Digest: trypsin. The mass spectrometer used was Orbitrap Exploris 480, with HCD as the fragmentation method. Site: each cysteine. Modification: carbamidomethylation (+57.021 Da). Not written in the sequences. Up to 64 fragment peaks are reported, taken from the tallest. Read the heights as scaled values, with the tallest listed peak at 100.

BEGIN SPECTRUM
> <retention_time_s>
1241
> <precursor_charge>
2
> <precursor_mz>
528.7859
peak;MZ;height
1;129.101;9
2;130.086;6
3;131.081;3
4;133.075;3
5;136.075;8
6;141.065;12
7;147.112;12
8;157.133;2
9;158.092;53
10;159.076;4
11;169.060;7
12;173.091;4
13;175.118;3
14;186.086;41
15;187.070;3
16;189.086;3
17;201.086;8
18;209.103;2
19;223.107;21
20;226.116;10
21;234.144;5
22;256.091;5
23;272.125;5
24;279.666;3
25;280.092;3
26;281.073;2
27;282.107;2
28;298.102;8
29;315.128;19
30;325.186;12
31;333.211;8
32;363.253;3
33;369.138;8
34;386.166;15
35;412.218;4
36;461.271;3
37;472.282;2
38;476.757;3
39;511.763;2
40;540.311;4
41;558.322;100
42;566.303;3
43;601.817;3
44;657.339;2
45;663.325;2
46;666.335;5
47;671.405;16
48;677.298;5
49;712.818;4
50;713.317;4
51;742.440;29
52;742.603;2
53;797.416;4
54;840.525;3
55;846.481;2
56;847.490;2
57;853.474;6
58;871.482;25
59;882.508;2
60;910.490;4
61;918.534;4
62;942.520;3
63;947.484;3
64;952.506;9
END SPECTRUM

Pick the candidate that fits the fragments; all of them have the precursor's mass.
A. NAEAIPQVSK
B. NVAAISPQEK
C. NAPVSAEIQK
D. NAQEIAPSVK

A, which is NAEAIPQVSK. Per candidate, the matched b and y ions number 13 for A, 2 for B, 4 for C and 5 for D.

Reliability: firm
Explained peaks:
147.112: y1 +K
234.144: y2 +S
333.211: y3 +V
461.271: y4 +Q
558.322: y5 +P
279.666: y5 2+
671.405: y6 +I
742.440: y7 +A
871.482: y8 +E
942.520: y9 +A
186.086: b2 +NA
315.128: b3 +E
386.166: b4 +A
129.101: y1-H2O
130.086: y1-NH3
540.311: y5-H2O
853.474: y8-H2O
169.060: b2-NH3
298.102: b3-NH3
369.138: b4-NH3
158.092: a2
173.091: int AE-CO
201.086: int AE
226.116: int PQ
272.125: int AEA
325.186: int PQV
412.218: int PQVS